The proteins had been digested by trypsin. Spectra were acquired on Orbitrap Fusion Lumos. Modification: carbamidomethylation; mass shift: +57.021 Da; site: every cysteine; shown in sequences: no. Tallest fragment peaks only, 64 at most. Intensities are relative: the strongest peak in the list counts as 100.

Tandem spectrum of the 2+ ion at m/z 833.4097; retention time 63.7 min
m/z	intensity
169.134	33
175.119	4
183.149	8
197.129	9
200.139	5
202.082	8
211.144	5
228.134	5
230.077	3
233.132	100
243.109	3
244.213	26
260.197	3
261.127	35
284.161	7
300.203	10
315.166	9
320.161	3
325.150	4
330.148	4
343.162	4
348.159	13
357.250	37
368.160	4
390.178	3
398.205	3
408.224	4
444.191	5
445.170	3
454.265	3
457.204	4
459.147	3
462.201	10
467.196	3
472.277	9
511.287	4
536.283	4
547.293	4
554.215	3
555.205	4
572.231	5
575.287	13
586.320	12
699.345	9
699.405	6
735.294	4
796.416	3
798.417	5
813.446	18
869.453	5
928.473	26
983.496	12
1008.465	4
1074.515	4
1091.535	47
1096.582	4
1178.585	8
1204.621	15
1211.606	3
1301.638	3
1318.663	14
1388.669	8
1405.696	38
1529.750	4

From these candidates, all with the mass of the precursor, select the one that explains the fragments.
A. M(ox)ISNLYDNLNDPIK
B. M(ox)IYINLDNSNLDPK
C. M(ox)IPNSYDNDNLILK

Choose A, M(ox)ISNLYDNLNDPIK.

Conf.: high, 99%
Annotation: internal PI-CO = 183.15; b2-CH4SO = 197.13; internal NL-CO = 200.14; internal SN = 202.08; internal PI = 211.14; internal NL = 228.13; internal DN = 230.08; a2 = 233.13; y2 = 260.20; b2 = 261.13; b3-CH4SO = 284.16; internal ISN = 315.17; a3 = 320.16; b3-H2O = 330.15; internal DNL = 343.16; b3 = 348.16; y3 = 357.25; b4-CH4SO = 398.21; b4-H2O = 444.19; y4-H2O = 454.27; internal DNLN = 457.20; b4 = 462.20; y4 = 472.28; b5-CH4SO = 511.29; a5 = 547.29; b5 = 575.29; y5 = 586.32; y6 = 699.41; y7-NH3 = 796.42; y7 = 813.45; y8 = 928.47; y9-NH3 = 1074.52; y9 = 1091.54; y10 = 1204.62; y11-NH3 = 1301.64; y11 = 1318.66; y12-NH3 = 1388.67; y12 = 1405.70